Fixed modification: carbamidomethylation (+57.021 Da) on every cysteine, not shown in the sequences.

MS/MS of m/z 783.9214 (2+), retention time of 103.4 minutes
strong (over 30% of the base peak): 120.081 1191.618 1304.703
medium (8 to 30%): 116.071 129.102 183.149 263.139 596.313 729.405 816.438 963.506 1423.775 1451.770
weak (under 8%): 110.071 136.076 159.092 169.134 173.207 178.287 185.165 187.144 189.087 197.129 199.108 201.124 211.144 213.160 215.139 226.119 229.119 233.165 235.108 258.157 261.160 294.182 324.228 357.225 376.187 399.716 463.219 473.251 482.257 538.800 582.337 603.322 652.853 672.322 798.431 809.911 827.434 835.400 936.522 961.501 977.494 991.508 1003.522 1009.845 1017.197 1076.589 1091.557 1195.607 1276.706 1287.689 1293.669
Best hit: TRVPQFSFLDIFP
Assignment confidence: firm
Modifications: none
Precursor error: +2.6 ppm
Intensity explained: 78%
Bonds covered: 10 of 12
Observed mass: 1565.828 Da
Fragment ions:
  1191.62 b10+
  120.08 immonium F
  1304.70 b11+
  116.07 y1+
  263.14 y2+
  1451.77 b12+
  596.31 b10++
  963.51 b8+
  1423.78 a12+
  729.41 b6+
  816.44 b7+
  1076.59 b9+
  357.23 b3+
  582.34 b5+
  482.26 b8++
  376.19 int. FLD
  473.25 b8-H2O++
  201.12 int. LD-CO
  229.12 int. LD
  463.22 int. SFLD
  798.43 b7-H2O+
  226.12 int. PQ
  652.85 b11++
  538.80 b9++
  197.13 int. VP
  399.72 b7-H2O++
  235.11 int. FS
  1276.71 a11+
  233.17 int. FL-CO
  258.16 b2+
  169.13 int. VP-CO
  261.16 int. FL

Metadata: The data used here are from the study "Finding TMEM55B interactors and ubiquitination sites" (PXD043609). Species: Homo sapiens. Protein cleavage by trypsin. For these measurements the instrument was Orbitrap Fusion Lumos and fragmentation was done by HCD.